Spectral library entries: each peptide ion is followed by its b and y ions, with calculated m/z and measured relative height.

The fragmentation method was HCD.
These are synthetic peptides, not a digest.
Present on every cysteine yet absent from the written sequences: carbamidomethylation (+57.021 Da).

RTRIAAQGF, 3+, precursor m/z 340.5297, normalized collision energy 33
166.086|999 y1
207.632|218 b3++
223.108|189 y2
264.174|58 b4++
299.693|311 b5++
335.211|765 b6++
399.241|560 b7++
414.257|203 b3
427.751|155 b8++
598.378|84 b5
669.415|131 b6

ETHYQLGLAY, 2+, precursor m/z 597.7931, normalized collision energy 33
182.081|999 y1
253.118|383 y2
368.156|138 b3
531.220|94 b4
659.278|177 b5
772.362|176 b6
829.384|530 b7
942.468|285 b8
1013.505|130 b9

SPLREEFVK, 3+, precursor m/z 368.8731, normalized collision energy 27
147.113|387 y1
185.092|93 b2
197.128|4 y3++
246.181|84 y2
356.685|16 b6++
393.250|57 y3
404.222|153 y6++
460.764|999 y7++
509.290|820 y8++
522.292|22 y4
651.335|24 y5
712.362|66 b6
807.436|7 y6
859.431|49 b7
920.520|8 y7

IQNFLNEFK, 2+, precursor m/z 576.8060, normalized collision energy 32
147.113|85 y1
242.150|404 b2
294.181|190 y2
356.193|83 b3
399.213|10 y6++
423.224|76 y3
503.261|36 b4
537.267|277 y4
616.345|9 b5
650.351|245 y5
797.419|253 y6
911.462|999 y7
1039.521|152 y8

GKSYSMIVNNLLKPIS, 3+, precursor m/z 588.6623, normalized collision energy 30
106.050|328 y1
186.124|168 b2
219.134|84 y2
273.156|33 b3
316.187|999 y3
384.191|36 b7++
436.219|41 b4
444.282|428 y4
523.251|48 b5
547.769|107 b10++
557.366|732 y5
604.311|53 b11++
654.292|453 b6
670.450|177 y6
746.416|31 y13++
767.376|590 b7
773.427|79 b14++
784.493|146 y7
866.444|199 b8
898.536|165 y8
980.487|115 b9
997.604|62 y9
1094.530|161 b10
1207.614|30 b11
1320.698|56 b12

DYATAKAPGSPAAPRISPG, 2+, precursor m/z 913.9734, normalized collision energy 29
173.092|33 y2
260.124|6 y3
279.098|105 b2
350.135|144 b3
451.182|134 b4
522.219|105 b5
553.801|43 y12++
589.320|22 y13++
626.362|71 y6
650.314|45 b6
653.367|80 y14++
688.886|38 y15++
697.399|24 y7
721.352|429 b7
727.873|12 b15++
739.410|48 y16++
768.436|11 y8
774.928|32 y17++
784.415|12 b16++
818.404|8 b8
827.931|30 b17++
856.460|53 y18++
865.489|144 y9
875.426|6 b9
952.521|28 y10
962.458|18 b10
1009.543|48 y11
1106.595|999 y12
1130.548|4 b12
1177.632|353 y13
1201.585|10 b13
1305.727|67 y14
1376.765|23 y15
1477.812|5 y16

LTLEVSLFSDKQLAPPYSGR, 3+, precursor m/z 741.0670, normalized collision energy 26
175.119|66 y1
215.139|197 b2
290.148|17 y5++
338.674|534 y6++
374.193|55 y7++
457.266|59 b4
556.334|51 b5
579.289|137 y5
616.325|21 y11++
659.841|29 y12++
676.341|999 y6
681.369|111 b12++
733.375|82 y13++
737.911|23 b13++
747.378|233 y7
773.430|25 b14++
789.917|51 y14++
833.433|296 y15++
860.462|65 y8
882.968|208 y16++
903.519|25 b8
947.489|239 y17++
988.521|28 y9
995.530|27 b18++
1004.031|349 y18++
1054.555|81 y19++
1361.731|66 b12
1545.852|52 b14

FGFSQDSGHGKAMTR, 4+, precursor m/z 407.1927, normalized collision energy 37
175.119|418 y1
205.097|276 b2
276.167|134 y2
332.184|25 y6++
352.166|23 b3
400.713|379 y7++
407.207|224 y3
429.224|135 y8++
439.198|19 b4
472.740|272 y9++
478.244|457 y4
530.254|222 y10++
606.339|232 y5
637.799|157 y12++
663.361|999 y6
800.420|117 y7
857.441|119 y8
944.473|95 y9
1059.500|120 y10

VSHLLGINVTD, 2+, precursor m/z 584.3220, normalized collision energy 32
134.045|122 y1
187.108|20 b2
235.092|999 y2
324.167|221 b3
334.161|35 y3
360.724|17 b7++
417.745|252 b8++
437.251|296 b4
448.204|13 y4
467.279|70 b9++
517.803|105 b10++
550.335|252 b5
607.356|351 b6
720.440|372 b7
834.483|950 b8
933.552|403 b9

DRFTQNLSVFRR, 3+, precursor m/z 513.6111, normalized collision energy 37
166.114|30 y2++
175.119|999 y1
239.648|57 y3++
260.629|12 b4++
272.135|213 b2
289.182|103 y4++
324.659|58 b5++
331.220|59 y2
332.698|201 y5++
381.680|110 b6++
389.240|167 y6++
419.204|82 b3
446.262|139 y7++
478.288|235 y3
510.291|207 y8++
520.251|355 b4
560.815|560 y9++
577.357|167 y4
634.349|929 y10++
648.310|496 b5
664.389|348 y5
682.857|184 b11++
762.353|771 b6
777.473|48 y6
891.516|18 y7
962.469|54 b8
1061.537|29 b9
1208.606|12 b10

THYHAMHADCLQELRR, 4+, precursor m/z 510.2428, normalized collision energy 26
175.119|46 y1
222.656|78 y3++
239.114|350 b2
305.640|30 b5++
402.177|63 b3
433.219|239 y10+++
439.690|103 b7++
475.208|30 b8++
476.899|29 y11+++
487.764|82 y7++
500.578|89 y12+++
545.277|123 y8++
546.265|302 y13+++
580.796|367 y9++
600.619|999 y14+++
610.273|68 b5
612.737|20 b10++
646.305|60 y15+++
649.325|326 y10++
714.845|65 y11++
741.314|57 b6
750.364|249 y12++